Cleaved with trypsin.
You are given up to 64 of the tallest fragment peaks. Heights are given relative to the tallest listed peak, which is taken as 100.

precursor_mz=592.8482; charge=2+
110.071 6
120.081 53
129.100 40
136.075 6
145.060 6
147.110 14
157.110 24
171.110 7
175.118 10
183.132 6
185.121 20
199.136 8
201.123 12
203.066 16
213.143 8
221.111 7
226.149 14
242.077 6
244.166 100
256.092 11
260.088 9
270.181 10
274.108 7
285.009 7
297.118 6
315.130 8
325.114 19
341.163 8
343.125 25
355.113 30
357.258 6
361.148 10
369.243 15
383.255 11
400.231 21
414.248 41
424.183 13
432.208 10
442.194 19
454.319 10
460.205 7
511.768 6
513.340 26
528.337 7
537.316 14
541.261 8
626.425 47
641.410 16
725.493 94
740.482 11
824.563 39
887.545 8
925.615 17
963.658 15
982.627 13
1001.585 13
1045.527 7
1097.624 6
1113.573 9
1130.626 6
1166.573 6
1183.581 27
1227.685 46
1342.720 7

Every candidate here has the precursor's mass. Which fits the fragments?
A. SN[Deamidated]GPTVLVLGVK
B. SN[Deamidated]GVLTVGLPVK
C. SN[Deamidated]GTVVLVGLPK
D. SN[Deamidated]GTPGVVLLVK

SN[Deamidated]GTVVLVGLPK, candidate C. b and y ions matched: 4 for A, 5 for B, 10 for C and 5 for D.

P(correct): 98%
Annotated peaks: {"y2": 244.166, "y7": 725.493, "y6": 626.425, "y8": 824.563, "y5": 513.340, "b4-H2O": 343.125, "b5-H2O": 442.194, "y9": 925.615, "b2": 203.066, "y10": 982.627, "a5": 432.208, "int. LVG": 270.181, "b3": 260.088, "b6-H2O": 541.261, "b5": 460.205, "b3-H2O": 242.077}